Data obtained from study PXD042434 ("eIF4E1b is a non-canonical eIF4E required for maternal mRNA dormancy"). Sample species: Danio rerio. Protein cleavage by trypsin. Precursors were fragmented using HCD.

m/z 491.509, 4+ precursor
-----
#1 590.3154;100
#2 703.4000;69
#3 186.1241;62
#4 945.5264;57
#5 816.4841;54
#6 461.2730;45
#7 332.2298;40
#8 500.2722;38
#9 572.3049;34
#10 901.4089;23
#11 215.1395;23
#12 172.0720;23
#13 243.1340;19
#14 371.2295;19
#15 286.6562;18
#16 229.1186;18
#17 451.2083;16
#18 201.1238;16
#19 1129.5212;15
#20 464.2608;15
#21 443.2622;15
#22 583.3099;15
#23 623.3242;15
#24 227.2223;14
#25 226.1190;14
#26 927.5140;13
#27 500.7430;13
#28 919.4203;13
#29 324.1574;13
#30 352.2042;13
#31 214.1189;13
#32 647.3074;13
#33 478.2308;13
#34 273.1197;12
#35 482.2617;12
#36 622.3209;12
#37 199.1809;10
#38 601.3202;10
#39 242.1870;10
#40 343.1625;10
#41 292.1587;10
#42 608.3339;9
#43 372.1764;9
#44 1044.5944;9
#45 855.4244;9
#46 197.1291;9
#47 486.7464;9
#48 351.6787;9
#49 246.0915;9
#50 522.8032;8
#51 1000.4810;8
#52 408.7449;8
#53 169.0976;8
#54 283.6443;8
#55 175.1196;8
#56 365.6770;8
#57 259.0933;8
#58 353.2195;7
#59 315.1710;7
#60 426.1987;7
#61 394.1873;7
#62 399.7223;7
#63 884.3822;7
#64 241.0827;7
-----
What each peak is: y3 +GKK (332.2298), y4 +E (461.2730), y5 +E (590.3154), y6 +L (703.4000), y6^2+ (352.2042), y7 +L (816.4841), y7^2+ (408.7449), y8 +E (945.5264), y9 +V (1044.5944), y9^2+ (522.8032), y11^2+ +GN (608.3339), b2 +KL (242.1870), b3 +E (371.2295), b4 +E (500.2722), b5 +M[+15.9949] (647.3074), b5^2+ (324.1574), b8 +TGN (919.4203), y4-H2O (443.2622), y5-H2O (572.3049), y5-H2O^2+ (286.6562), y8-H2O (927.5140), y8-H2O^2+ (464.2608), b3-H2O (353.2195), b4-H2O (482.2617), b5-CH4SO (583.3099), b6-H2O^2+ (365.6770), b7-H2O^2+ (394.1873), b8-CH4SO (855.4244), b8-H2O (901.4089), b8-H2O^2+ (451.2083), b9-H2O (1000.4810), b9-H2O^2+ (500.7430), b10-H2O (1129.5212), internal GN (172.0720), internal GK (186.1241), internal VE-CO (201.1238), internal NV (214.1189), internal LE-CO (215.1395), internal VE (229.1186), internal EE-H2O (241.0827), internal LE (243.1340), internal EE (259.0933), internal TGN (273.1197), internal NVE (343.1625), internal LEE (372.1764)
Rank 1: KLEEM[+15.9949]TGNVELLEEGKK, probability 99%
Mods: oxidation on M5 | Chemical formula: C83H143N21O31S | Share of listed intensity explained: 84% | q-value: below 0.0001 | Protein match: Myosin-11a isoform X1 (myh11a, A0A8M9QFE6) | Residues: 1386-1402 | Residues whose order the peaks leave open: K1-L2, G7-N8, G15-K17